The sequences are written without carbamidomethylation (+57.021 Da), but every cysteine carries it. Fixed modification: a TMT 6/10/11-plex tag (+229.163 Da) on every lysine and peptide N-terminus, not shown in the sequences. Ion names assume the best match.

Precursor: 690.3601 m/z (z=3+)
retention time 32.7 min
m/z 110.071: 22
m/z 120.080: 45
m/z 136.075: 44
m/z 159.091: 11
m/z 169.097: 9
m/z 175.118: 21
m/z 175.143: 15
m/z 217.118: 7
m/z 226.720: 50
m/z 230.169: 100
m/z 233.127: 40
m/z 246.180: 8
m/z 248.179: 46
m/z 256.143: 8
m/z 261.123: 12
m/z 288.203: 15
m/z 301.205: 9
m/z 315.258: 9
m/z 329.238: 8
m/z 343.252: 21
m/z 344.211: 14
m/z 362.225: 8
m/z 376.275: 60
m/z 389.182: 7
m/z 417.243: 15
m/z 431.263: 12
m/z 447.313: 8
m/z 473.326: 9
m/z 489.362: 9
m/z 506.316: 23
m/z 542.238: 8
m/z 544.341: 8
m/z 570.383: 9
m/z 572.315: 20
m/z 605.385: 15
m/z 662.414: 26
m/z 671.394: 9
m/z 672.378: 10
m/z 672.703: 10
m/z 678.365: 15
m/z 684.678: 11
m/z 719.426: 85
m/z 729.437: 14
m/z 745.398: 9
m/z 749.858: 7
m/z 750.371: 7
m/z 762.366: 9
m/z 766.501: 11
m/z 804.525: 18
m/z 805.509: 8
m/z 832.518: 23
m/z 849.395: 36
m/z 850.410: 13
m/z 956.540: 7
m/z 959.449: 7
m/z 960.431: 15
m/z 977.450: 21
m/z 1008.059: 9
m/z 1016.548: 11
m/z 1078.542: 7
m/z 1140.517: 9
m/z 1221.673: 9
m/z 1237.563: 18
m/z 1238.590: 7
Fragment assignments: {"175.12": "y1 +R", "288.20": "y2 +I", "417.24": "y3 +E", "762.37": "y6 +TED", "849.40": "y7 +S", "977.45": "y8 +Q", "1140.52": "y9 +Y", "1237.56": "y10 +P", "343.25": "b1 +L", "506.32": "b2 +Y", "605.39": "b3 +V", "662.41": "b4 +G", "719.43": "b5 +G", "832.52": "b6 +I", "959.45": "y8-H2O", "960.43": "y8-NH3", "315.26": "a1", "804.53": "a6", "684.68": "precursor-NH3^3", "389.18": "PYQ internal", "136.08": "imm. Y", "230.17": "tag ion", "850.41": "y7 M+1"}
Assignment: LYVGGIPYQSTEDEIR [confident]
Chemical formula: C90[13C]4H146N21[15N]O30 | Precursor mass error: -4.6 ppm | Matched intensity: 48% | Bonds covered: 13 of 15 | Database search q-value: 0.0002 | Order not shown by the fragments: T11-D13

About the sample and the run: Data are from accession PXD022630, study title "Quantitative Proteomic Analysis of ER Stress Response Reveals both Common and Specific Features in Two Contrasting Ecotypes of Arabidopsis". Derived from Arabidopsis thaliana. Protein cleavage by trypsin. Instrument: Q Exactive, HCD.